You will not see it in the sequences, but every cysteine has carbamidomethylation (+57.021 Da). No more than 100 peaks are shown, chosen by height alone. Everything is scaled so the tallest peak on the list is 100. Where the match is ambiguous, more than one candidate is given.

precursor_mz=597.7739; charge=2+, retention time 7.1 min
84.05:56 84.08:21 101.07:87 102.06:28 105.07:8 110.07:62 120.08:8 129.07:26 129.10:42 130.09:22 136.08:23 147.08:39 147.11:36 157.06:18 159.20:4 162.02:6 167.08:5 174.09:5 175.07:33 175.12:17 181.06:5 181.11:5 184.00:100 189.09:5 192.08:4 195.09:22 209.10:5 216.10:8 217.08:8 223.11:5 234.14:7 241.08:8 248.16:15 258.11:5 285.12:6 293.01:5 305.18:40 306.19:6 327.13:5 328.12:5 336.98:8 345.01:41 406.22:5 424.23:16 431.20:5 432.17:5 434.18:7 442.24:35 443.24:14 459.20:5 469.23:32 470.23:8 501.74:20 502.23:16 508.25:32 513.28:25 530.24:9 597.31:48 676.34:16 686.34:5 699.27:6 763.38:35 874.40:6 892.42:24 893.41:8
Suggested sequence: SSQESYAHGTK
How sure: 0.99
Close rivals: -
Formula: C49H75N15O20
Error: +1.6 ppm
Explained intensity: 63%
Bonds covered: 9 of 10
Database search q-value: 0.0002
From protein: Complement factor H (CFH, P08603)
Organism: Homo sapiens
Neutral mass: 1193.533 Da
Order taken from the database: none
Matched peaks: 147.11 [y1], 248.16 [y2], 305.18 [y3], 442.24 [y4], 513.28 [y5], 676.34 [y6], 763.38 [y7], 892.42 [y8], 175.07 [b2], 432.17 [b4], 129.10 [y1-H2O], 130.09 [y1-NH3], 424.23 [y4-H2O], 874.40 [y8-H2O], 501.74 [y9-H2O^2], 157.06 [b2-H2O], 285.12 [b3-H2O], 147.08 [a2], 181.11 [int AH-CO], 189.09 [int ES-CO], 195.09 [int HG], 209.10 [int AH], 216.10 [int SQ], 217.08 [int ES], 258.11 [int QE], 459.20 [int SYAH], 84.05 [immonium E-H2O], 84.08 [immonium K-NH3], 101.07 [immonium Q], 102.06 [immonium E], 110.07 [immonium H], 136.08 [immonium Y], 306.19 [y3 13C], 443.24 [y4 13C]

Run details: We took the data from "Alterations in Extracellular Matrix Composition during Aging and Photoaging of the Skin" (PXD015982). Material from Homo sapiens was analysed. Conditions of this sample: material: skin, forearm (sun-exposed); extract: cellular fraction (NaCl/CHAPS). The protease used was trypsin. Spectra from LTQ Orbitrap Velos.